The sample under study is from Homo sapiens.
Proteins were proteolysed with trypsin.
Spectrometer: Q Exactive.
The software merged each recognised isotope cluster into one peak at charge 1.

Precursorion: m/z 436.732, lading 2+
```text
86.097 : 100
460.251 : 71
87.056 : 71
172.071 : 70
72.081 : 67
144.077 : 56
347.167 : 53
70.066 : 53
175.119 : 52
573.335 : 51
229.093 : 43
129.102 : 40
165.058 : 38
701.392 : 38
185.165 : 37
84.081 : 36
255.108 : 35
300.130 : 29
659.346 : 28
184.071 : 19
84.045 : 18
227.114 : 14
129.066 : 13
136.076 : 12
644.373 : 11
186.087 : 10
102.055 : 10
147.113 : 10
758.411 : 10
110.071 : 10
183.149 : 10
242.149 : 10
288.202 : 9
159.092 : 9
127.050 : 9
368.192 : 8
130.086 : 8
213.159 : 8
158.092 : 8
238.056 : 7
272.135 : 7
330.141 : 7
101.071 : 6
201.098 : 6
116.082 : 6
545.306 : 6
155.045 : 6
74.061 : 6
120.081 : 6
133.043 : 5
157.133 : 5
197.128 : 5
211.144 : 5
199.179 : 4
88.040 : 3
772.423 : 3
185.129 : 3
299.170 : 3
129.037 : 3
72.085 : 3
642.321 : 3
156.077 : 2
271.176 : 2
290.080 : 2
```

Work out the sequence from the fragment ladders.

For precursor m/z 436.732 and charge 2+: neutral mass 871.449 Da.

Reading from the C-terminal end, the y series starts at water plus a proton (19.018):
y1 175.119: +156.101 = R
y3 347.167: +172.048 = a gap, perhaps D + G
y4 460.251: +113.084 = L/I
y5 573.335: +113.084 = L/I
y6 644.373: +71.038 = A
y7 701.392: +57.019 = G
y8 758.411: +57.019 = G
Final y -> MH+: 114.05 = G with the terminal +57.02

From a start of one proton (1.007), the b ions read from the N-terminal end:
b2 172.071: +171.064 = a gap, perhaps G + N
b3 229.093: +57.022 = G
b4 300.130: +71.037 = A

Combined: (+57.02)-GGGALL(172.048 Da)R. These steps give only the mass of each gap. I and L are not distinguished.

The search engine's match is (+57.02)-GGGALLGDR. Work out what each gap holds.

GD weighs 172.048, for the gap of 172.048.
The peptide's calculated mass is 871.451 Da.

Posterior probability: 0.90
Peak labels: 175.119: y1, 347.167: y3, 460.251: y4, 573.335: y5, 644.373: y6, 701.392: y7, 758.411: y8, 172.071: b2, 229.093: b3, 300.130: b4, 158.092: y1-NH3, 272.135: y2-H2O, 330.141: y3-NH3, 87.056: a1, 144.077: a2, 201.098: a3, 101.071: internal-GA-CO, 129.066: internal-GA, 157.133: internal-AL-CO, 185.129: internal-AL, 186.087: internal-GGA, 242.149: internal-GAL, 299.170: internal-GGAL, 86.097: L/I immonium, 88.040: D immonium